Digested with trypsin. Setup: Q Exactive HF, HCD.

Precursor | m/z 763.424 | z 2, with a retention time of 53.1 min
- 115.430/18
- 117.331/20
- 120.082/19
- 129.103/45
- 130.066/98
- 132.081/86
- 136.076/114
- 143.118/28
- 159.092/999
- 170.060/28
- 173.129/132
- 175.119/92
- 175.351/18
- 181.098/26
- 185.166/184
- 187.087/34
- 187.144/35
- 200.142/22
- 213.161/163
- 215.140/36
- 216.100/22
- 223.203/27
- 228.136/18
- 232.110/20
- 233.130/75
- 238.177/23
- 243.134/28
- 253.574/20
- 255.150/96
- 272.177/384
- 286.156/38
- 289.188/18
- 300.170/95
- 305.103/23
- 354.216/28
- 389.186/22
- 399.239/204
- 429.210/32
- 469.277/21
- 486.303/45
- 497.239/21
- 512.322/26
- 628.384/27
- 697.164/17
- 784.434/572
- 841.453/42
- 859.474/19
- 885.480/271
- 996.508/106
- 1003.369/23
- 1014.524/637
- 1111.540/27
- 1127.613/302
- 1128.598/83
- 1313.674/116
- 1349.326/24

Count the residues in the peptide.
13 residues long.

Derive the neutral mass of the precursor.
Subtract 1.00728 from the m/z and multiply the result by 2: 1524.833 Da.

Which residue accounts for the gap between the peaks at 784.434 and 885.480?
Measured gap 101.046 versus residue mass 101.048: a match to threonine (T).

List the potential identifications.
1. LVWIETPSNPTLR (99%)

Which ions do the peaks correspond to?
[(159.09, "immonium W"), (175.12, "y1"), (185.17, "a2"), (187.14, "internal TL-CO"), (213.16, "b2"), (215.14, "internal TL"), (243.13, "internal IE"), (272.18, "internal WI-CO"), (286.16, "internal VW"), (300.17, "internal WI"), (399.24, "b3"), (429.21, "internal WIE"), (469.28, "y4-NH3"), (486.30, "y4"), (497.24, "internal PSNPT"), (512.32, "b4"), (784.43, "y7"), (885.48, "y8"), (996.51, "y9-H2O"), (1014.52, "y9"), (1127.61, "y10"), (1313.67, "y11")]

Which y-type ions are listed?
y1, y4, y7, y8, y9, y10 and y11.

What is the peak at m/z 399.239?
The ion b3 gives the peak at m/z 399.239; it corresponds to the first 3 residues (LVW), charge 1+.

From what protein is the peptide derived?
cystathionine gamma-lyase (SMACR_04891, A0A8S8ZFC4), residues 156 to 168.